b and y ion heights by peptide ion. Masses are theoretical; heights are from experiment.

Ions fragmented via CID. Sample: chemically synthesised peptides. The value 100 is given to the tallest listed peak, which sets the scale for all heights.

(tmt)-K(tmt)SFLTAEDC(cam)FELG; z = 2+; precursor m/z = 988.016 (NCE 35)
1350.767  4 [b8] | 1235.740  4 [b7]
1106.697  3 [b6] | 1035.660  3 [b5]
950.500  41 [b12++] | 934.613  5 [b4]
893.958  100 [b11++] | 829.437  17 [b10++]
821.529  2 [b3] | 755.902  12 [b9++]
675.887  23 [b8++] | 618.374  6 [b7++]
587.428  2 [b1] | 553.852  2 [b6++]

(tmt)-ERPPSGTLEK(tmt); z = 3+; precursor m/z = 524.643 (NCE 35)
1057.609  5 [y8] | 863.504  5 [y6]
776.472  10 [y5] | 719.450  10 [y4]
709.419  100 [b4] | 618.402  64 [y3]
612.367  5 [b3] | 607.359  10 [y9++]
598.827  31 [b9++] | 534.306  7 [b8++]
529.308  5 [y8++] | 505.318  62 [y2]
480.782  14 [y7++] | 477.764  55 [b7++]
432.255  5 [y6++] | 427.240  12 [b6++]
398.729  7 [b5++] | 376.276  57 [y1]
360.229  5 [y4++] | 359.213  7 [b1]
355.213  2 [b4++] | 258.161  2 [b2++]

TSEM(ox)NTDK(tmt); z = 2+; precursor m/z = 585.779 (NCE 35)
982.471  4 [y6] | 853.429  16 [y5]
795.283  13 [b7] | 706.393  34 [y4]
680.256  9 [b6] | 592.350  20 [y3]
579.208  5 [b5] | 535.255  8 [y7++]
491.303  100 [y2] | 465.165  18 [b4]
427.218  17 [y5++] | 376.276  47 [y1]
353.700  1 [y4++] | 318.130  2 [b3]
189.087  1 [b2]

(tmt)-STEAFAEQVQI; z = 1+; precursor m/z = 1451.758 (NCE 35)
1320.663  52 [b10] | 1192.605  90 [b9]
1093.536  100 [b8] | 965.478  48 [b7]
836.435  28 [b6] | 765.398  34 [b5]
618.330  20 [b4] | 547.292  18 [b3]
418.250  1 [b2]